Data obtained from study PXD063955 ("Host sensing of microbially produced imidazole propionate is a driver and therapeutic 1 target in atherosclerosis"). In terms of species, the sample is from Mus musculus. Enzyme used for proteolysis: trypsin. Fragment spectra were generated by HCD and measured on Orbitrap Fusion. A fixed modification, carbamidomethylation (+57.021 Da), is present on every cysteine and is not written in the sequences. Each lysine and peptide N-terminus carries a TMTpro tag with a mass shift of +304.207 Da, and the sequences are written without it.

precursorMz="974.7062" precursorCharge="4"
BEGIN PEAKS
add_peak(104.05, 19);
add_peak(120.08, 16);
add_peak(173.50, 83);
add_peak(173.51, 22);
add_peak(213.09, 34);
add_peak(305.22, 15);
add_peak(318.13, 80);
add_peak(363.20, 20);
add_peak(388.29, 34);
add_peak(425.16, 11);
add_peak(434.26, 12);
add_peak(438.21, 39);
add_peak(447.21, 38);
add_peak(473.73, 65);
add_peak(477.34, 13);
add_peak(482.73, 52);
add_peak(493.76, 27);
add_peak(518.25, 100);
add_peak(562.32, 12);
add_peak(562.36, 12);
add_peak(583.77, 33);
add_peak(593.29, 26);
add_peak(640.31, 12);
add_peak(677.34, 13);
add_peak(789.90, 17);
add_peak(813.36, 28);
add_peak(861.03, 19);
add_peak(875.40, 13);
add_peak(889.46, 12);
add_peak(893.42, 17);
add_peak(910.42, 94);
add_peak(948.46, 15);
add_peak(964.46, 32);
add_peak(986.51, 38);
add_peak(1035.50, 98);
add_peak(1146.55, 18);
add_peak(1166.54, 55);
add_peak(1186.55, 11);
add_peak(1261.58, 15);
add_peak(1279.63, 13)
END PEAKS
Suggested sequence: EQDDTAAMLADFIDCPPDDEKPPPATEPDS (confidence 0.90)
Mass error: +0.2 ppm
Explained intensity: 52%
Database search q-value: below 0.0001
Peak annotations:
104.05  imm. M
120.08  imm. F
213.09  int(PD)
305.22  intact tag
318.13  y3
363.20  int(PPPA)
425.16  int(PPDD)
434.26  b1
562.32  b2
593.29  int(PPPATE)
677.34  b3
813.36  y8
875.40  b5-H2O
889.46  int(PDDEK)
893.42  b5
910.42  y9
948.46  y15^2
964.46  b6
986.51  int(PPDDEK)
1035.50  b7
1166.54  b8
1279.63  b9